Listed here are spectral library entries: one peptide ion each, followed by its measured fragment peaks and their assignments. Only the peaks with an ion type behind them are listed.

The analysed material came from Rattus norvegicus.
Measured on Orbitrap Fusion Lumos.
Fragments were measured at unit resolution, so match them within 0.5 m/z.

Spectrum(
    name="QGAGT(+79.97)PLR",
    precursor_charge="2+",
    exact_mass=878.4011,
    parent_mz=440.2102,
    data=[(158.07, 15.1, "a2 or y1-17"), (168.04, 33.9, "b2-18"), (175.13, 87.1, "y1"), (240.11, 39.9, "b3-17"), (263.32, 85.6, "y5-98(2+)"), (288.07, 28.0, "y2"), (385.23, 100.0, "y3"), (386.18, 30.8, "y3 isotope"), (391.38, 35.7, "precursor-98(2+)"), (468.23, 37.5, "y4-98"), (525.36, 70.5, "y5-98"), (526.25, 17.5, "y5-98 isotope"), (596.32, 41.1, "y6-98"), (653.33, 48.3, "y7-98"), (654.33, 13.9, "y7-98 isotope")]
)
How sure: almost certain, 99%

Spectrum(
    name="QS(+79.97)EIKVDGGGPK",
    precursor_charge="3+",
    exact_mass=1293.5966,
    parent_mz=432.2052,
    data=[(129.11, 66.6, "y1-18"), (147.09, 100.0, "y1"), (226.12, 23.6, "y2-18"), (244.12, 98.1, "y2"), (296.16, 11.4, "b2"), (341.19, 14.8, "y4-17"), (358.15, 13.8, "y4"), (477.15, 11.2, "b10-98(2+)"), (538.14, 11.5, "b4"), (648.18, 25.3, "b5-18"), (757.35, 33.2, "y8"), (758.36, 17.5, "y8 isotope")]
)
How sure: almost certain, 99%

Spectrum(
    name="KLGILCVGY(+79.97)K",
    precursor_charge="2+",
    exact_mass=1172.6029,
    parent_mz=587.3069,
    data=[(129.10, 67.0, "y1-18"), (147.10, 52.2, "y1"), (242.13, 25.8, "b2"), (390.12, 29.9, "y2"), (649.22, 100.0, "y5"), (762.34, 88.8, "y6"), (875.35, 68.5, "y7")]
)
How sure: almost certain, 99%